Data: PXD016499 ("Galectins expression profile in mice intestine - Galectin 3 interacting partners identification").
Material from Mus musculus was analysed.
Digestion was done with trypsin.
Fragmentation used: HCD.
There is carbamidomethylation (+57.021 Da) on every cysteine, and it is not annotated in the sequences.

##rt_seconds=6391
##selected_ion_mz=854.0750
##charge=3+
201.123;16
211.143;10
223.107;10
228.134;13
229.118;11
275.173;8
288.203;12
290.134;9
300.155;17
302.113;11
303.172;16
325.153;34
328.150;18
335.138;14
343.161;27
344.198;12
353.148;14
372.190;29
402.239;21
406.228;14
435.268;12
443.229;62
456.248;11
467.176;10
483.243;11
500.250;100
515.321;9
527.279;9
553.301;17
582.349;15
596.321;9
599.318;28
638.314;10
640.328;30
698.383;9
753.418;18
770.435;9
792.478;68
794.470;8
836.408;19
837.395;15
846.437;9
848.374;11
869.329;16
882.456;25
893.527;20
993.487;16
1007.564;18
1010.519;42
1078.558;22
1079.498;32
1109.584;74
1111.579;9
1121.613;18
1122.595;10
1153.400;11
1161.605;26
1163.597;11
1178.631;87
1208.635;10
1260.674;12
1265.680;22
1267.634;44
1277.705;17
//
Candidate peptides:
1) [Acetyl]-FYTEDGNWDLVGNNTPIFFIR, probability 85%
Calculated monoisotopic mass: 2559.2070 Da | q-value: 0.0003 | Order taken from the database: F1-Y2, T3-N7, D9-L10, P16-I17, I20-R21
Fragment assignments: y10 at 1178.63; y6 at 792.48; a2 at 325.15; y10-NH3 at 1161.61; y7 at 893.53; y13²⁺ at 753.42; y8 at 1007.56; y9 at 1121.61; y11 at 1277.71; b7 at 869.33; y4 at 582.35; b2 at 353.15; b2-H2O at 335.14; y3 at 435.27; y11-NH3 at 1260.67; y2 at 288.20; b9-NH3 at 1153.40; y14²⁺ at 846.44